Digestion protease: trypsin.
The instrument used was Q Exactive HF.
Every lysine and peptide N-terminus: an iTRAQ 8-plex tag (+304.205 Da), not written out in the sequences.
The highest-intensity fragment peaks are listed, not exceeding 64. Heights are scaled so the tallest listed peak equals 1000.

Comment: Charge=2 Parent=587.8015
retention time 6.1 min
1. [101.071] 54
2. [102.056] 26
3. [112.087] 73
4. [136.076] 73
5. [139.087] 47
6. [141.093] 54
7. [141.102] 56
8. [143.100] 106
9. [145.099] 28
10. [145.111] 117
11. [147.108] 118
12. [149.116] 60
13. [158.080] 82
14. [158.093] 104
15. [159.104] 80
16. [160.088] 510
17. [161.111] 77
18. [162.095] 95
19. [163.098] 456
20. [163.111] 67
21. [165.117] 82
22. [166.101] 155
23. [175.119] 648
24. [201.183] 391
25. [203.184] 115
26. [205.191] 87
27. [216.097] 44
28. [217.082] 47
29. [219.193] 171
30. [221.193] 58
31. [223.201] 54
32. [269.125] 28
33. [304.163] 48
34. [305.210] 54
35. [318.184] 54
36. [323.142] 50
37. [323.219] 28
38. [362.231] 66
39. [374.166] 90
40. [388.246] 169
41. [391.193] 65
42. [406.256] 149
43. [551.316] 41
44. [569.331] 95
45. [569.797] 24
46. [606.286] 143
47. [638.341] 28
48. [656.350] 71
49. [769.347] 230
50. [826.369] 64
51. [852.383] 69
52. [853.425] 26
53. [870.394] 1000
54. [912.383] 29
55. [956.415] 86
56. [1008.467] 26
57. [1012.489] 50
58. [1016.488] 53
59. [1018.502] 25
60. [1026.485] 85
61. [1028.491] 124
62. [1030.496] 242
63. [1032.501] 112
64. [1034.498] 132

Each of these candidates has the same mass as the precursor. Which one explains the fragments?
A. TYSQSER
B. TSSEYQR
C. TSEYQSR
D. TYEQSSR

Selected: A, TYSQSER. Matched b and y ions per candidate: 8 for A, 3 for B, 3 for C and 5 for D.

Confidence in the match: 0.99
Assignments:
175.119	y1
769.347	y6
406.256	b1
606.286	y5
158.093	y1-NH3
569.331	b2
374.166	y3-NH3
136.076	imm Y
112.087	imm R-NH3
656.350	b3
391.193	y3
305.210	whole tag
101.071	imm Q
304.163	y2
551.316	b2-H2O
638.341	b3-H2O
102.056	imm E
853.425	b5-H2O